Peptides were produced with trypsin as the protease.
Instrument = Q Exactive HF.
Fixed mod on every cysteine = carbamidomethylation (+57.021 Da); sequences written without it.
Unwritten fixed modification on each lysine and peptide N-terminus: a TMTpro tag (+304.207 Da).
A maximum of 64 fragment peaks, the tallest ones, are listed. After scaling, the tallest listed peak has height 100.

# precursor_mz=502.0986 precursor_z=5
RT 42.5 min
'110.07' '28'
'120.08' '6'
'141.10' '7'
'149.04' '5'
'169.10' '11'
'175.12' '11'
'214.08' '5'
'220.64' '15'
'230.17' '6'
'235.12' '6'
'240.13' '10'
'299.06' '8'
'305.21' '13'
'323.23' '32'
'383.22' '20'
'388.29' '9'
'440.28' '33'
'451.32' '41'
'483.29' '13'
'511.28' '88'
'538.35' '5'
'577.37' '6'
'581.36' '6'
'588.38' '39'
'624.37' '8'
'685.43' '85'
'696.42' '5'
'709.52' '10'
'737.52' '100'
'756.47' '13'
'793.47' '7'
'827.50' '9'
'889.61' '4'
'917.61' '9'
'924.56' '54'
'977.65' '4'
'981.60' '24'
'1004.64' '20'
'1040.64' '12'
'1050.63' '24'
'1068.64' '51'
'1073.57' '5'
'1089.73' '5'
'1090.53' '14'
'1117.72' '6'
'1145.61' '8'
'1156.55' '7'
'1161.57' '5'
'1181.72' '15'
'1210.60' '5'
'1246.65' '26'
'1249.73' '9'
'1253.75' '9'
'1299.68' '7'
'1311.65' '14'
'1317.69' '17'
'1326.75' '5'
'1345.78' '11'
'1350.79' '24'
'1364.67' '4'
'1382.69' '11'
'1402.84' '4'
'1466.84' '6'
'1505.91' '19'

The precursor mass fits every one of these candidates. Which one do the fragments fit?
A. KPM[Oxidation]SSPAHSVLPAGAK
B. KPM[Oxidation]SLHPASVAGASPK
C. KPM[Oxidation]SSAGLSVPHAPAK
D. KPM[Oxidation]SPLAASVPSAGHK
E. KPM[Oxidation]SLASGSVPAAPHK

E, i.e. KPM[Oxidation]SLASGSVPAAPHK.

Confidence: 0.99
Fragment matches:
110.07  immonium H
141.10  internal PA-CO
169.10  internal PA
235.12  internal PH
240.13  internal PAA
305.21  whole tag
451.32  y1
588.38  y2
685.43  y3
709.52  a1
737.52  b1
756.47  y4
827.50  y5
917.61  b3-CH4SO
924.56  y6
981.60  b3
1004.64  b4-CH4SO
1040.64  a4
1050.63  b4-H2O
1068.64  b4
1117.72  b5-CH4SO
1181.72  b5